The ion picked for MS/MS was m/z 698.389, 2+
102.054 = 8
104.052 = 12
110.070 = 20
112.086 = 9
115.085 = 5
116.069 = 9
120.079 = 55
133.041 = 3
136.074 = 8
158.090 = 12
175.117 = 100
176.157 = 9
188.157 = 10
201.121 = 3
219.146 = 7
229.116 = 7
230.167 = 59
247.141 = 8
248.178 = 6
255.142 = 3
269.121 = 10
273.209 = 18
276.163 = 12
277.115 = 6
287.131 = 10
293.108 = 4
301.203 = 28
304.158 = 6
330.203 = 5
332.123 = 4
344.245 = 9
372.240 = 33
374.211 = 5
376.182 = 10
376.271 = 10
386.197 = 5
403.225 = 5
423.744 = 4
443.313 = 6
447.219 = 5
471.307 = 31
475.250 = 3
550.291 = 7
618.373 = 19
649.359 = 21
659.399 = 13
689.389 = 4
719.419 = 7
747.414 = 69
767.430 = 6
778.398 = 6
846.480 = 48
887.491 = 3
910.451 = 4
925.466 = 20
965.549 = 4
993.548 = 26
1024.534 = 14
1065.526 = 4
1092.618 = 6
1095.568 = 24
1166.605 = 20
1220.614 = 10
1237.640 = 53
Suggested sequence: [TMT6plex]-AAVFEVFVER
Confidence: very high, 99%
PTMs: a TMT 6/10/11-plex tag on the N-terminus
Chemical formula: C63[13C]4H103N14[15N]O17
Intensity explained: 74%
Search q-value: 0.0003
Protein: Fibronectin type-III domain-containing protein (NEMVEDRAFT_v1g242265, A7S1W3)
Residues: 551-560
Organism: Nematostella vectensis
Observed mass: 1394.763 Da
Identified fragments: y1 175.117, y2 304.158, y3 403.225, y4 550.291, y5 649.359, y6 778.398, y7 925.466, y8 1024.534, y9 1095.568, b1 301.203, b2 372.240, b3 471.307, b4 618.373, b5 747.414, b6 846.480, b7 993.548, b8 1092.618, y1-17 158.090, y2-17 287.131, y3-17 386.197, a1 273.209, a2 344.245, a3 443.313, a5 719.419, a7 965.549, internal EV-28 201.121, internal VF-28 219.146, internal EV 229.116, internal VF 247.141, internal FE 277.115, internal VFE 376.182, internal AVFE 447.219, internal VFEV 475.250, imm(E) 102.054, imm(R-17) 112.086, imm(F) 120.079, intact tag 230.167

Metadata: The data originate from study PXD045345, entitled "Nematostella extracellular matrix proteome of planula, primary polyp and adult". Biological source: Nematostella vectensis. Digestion of the proteins employed trypsin. Mass spectrometer used: Q Exactive.